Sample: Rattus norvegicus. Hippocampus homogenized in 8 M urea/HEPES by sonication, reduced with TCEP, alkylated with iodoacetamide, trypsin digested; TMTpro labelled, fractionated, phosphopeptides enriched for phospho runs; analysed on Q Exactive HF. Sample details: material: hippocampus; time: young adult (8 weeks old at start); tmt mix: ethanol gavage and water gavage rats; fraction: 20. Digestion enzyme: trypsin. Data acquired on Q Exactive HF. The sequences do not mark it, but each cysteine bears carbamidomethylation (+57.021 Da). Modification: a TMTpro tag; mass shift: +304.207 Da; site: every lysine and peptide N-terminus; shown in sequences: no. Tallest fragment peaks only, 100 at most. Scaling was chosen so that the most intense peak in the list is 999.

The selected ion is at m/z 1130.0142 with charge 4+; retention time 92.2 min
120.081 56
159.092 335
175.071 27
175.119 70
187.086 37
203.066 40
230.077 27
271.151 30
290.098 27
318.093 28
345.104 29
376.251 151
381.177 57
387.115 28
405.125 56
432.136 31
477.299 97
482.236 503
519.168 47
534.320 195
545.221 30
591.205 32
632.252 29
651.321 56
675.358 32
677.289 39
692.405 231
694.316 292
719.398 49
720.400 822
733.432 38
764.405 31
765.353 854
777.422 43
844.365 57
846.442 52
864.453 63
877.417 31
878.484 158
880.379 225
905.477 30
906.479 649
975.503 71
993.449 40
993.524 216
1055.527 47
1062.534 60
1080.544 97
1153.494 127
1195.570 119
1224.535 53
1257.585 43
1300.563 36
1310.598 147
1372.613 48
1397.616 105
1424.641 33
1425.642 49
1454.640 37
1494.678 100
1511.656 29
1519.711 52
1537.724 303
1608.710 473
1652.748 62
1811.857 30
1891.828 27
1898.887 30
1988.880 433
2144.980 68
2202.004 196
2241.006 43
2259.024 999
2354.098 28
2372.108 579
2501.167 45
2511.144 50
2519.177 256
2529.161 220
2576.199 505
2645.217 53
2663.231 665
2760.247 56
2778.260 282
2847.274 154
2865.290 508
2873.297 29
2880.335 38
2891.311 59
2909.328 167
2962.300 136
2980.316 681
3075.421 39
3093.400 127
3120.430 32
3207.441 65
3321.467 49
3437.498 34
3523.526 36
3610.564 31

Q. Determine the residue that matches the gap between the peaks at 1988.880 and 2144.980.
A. A gap of 156.100 fits arginine (R), residue mass 156.101.

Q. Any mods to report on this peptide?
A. No, none to report.

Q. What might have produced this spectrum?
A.
#1 ATGWWSSDDNLDSDSGFLGGRPPGEPGGPFCLDAPDGSYR (prob. 99%)

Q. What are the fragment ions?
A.
b18	2259.024
y7	765.353
b4	720.400
y29	2980.316
y26	2663.231
b5	906.479
y23	2372.108
y28	2865.290
y25	2576.199
y4	482.236
y15	1608.710
y19	1988.880
immonium W	159.092
b11	1537.724
y6	694.316
y27	2778.260
y24	2519.177
a4	692.405
y8	880.379
b21	2529.161
y21	2202.004
b3	534.320
b25	2909.328
a5	878.484
y28-H2O	2847.274
b1	376.251
b9	1310.598
y29-H2O	2962.300
y30	3093.400
y10	1153.494
b8	1195.570
y12	1397.616
b26-H2O++	1494.678
b2	477.299
b7	1080.544
b6-H2O	975.503
y1	175.119
y20	2144.980
y31	3207.441
b12	1652.748
b7-H2O	1062.534
b25-H2O	2891.311
PPGE internal	381.177
immonium F	120.081
SSDD internal	405.125
y27-H2O	2760.247
y26-H2O	2645.217
b11-H2O	1519.711
b21-H2O	2511.144
b10 iso1	1425.642
y24-H2O	2501.167
b18-H2O	2241.006
SD internal	203.066
y6-NH3	677.289
y13	1454.640
y11	1300.563
y33	3437.498
b10	1424.641
b28	3120.430
SDDN internal	432.136
GGR internal	271.151
DDN internal	345.104
y14	1511.656
y23-H2O	2354.098
SDD internal	318.093
DN internal	230.077
SS internal	175.071
y18	1891.828
SSD internal	290.098